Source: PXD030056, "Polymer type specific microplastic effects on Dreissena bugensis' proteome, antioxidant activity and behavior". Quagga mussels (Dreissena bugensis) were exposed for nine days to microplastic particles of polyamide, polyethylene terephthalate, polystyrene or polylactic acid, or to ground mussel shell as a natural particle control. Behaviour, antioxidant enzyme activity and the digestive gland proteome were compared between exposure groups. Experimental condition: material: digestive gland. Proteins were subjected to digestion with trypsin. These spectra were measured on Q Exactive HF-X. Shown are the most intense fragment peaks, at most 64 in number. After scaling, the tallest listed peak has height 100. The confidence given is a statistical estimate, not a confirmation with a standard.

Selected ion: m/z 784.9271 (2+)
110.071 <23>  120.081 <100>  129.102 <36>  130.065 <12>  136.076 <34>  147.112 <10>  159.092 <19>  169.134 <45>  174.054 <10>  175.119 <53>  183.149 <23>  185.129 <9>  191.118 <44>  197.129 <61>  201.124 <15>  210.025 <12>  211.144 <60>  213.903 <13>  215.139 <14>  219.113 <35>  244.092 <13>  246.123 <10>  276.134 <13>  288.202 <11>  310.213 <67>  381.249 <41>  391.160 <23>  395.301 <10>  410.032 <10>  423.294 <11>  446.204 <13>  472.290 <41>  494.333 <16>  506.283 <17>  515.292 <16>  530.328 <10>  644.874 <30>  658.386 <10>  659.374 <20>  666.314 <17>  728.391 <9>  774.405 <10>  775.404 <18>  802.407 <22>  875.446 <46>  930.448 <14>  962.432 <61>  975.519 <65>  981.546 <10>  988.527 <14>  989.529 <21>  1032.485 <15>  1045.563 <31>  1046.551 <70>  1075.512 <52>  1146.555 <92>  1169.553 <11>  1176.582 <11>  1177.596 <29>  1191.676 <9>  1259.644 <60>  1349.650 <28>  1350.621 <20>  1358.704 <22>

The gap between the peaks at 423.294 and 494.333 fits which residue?
Gap: 71.039 | Match: alanine (A) | Residue mass: 71.037

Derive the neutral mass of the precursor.
From (m/z − 1.00728) × 2 we get 1567.840 Da.

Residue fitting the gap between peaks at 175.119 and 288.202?
Between the peaks lies a gap of 113.083, matching leucine or isoleucine (L/I), for which the residue mass is 113.084.

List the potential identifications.
IPVIALC[Carbamidomethyl]NTDSPLR (0.99)

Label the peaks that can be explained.
ion	m/z
y1	175.12
a2	183.15
b2	211.14
y2	288.20
b3	310.21
PVIA internal	381.25
a4	395.30
b4	423.29
y4	472.29
b5	494.33
y13++	728.39
y7	802.41
y8	962.43
y9	1075.51
y10	1146.56
y11	1259.64
y12	1358.70